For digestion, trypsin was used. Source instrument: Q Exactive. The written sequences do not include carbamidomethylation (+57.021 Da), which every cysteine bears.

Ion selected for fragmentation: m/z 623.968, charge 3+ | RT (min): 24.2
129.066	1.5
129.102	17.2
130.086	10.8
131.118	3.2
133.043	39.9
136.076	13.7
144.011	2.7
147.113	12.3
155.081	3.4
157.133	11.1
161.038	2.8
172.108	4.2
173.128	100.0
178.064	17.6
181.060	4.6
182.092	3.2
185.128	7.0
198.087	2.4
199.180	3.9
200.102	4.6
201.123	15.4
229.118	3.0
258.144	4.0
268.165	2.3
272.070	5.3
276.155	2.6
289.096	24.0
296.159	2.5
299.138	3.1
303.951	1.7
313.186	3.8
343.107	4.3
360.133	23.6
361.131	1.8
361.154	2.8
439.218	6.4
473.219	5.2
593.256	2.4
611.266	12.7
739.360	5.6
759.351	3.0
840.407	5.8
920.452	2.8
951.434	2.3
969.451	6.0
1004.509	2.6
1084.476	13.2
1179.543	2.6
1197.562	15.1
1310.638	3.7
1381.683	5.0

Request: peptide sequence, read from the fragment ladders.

Precursor record: m/z 623.968 | charge 3+ | neutral mass 1868.882 Da.

y fragments, read from the C-terminus, starting with one water and one proton (19.018):
y1 147.113: +128.095 = K
y2 276.155: +129.042 = E
y3 439.218: +163.063 = Y
y5 611.266: +172.048 = possibly D + G (order not shown)
y6 739.360: +128.094 = K
y7 840.407: +101.047 = T
y8 969.451: +129.044 = E
y9 1084.476: +115.025 = D
y10 1197.562: +113.086 = L/I
y11 1310.638: +113.076 = L/I
y12 1381.683: +71.045 = A
Step from the final y ion to the whole peptide (MH+): 488.21 = residues left unassigned

b-ion series, N-terminus onward, starting at 1.007 (a proton):
b2 201.123: +200.116 = possibly L/I + S, or T + V (order not shown)
b3 361.154: +160.031 = C(+57.02)

Given the precursor mass, the b ion at 361.154 and the y ion at 1381.683 break bonds that are 128.06 apart: Q

These steps get as far as {200.116}CQALLDETK{172.048}YEK, leaving the gaps open. Read L as L or I.

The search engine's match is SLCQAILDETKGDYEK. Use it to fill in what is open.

200.116 = SL (calculated 200.116)
172.048 = GD (calculated 172.048)
Peptide mass: 1868.883 Da (calculated).

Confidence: 99%
Fragment ions:
129.102 y1-18
130.086 y1-17
133.043 imm. C(cam)
136.076 imm. Y
147.113 y1
157.133 internal-AI-28
172.108 internal-QA-28
173.128 a2
185.128 internal-AI
200.102 internal-QA
201.123 b2
229.118 internal-LD
258.144 y2-18
276.155 y2
289.096 internal-CQ
313.186 internal-QAI
360.133 internal-CQA
361.154 b3
439.218 y3
473.219 internal-LCQA
593.256 y5-18
611.266 y5
739.360 y6
840.407 y7
951.434 y8-18
969.451 y8
1084.476 y9
1179.543 y10-18
1197.562 y10
1310.638 y11
1381.683 y12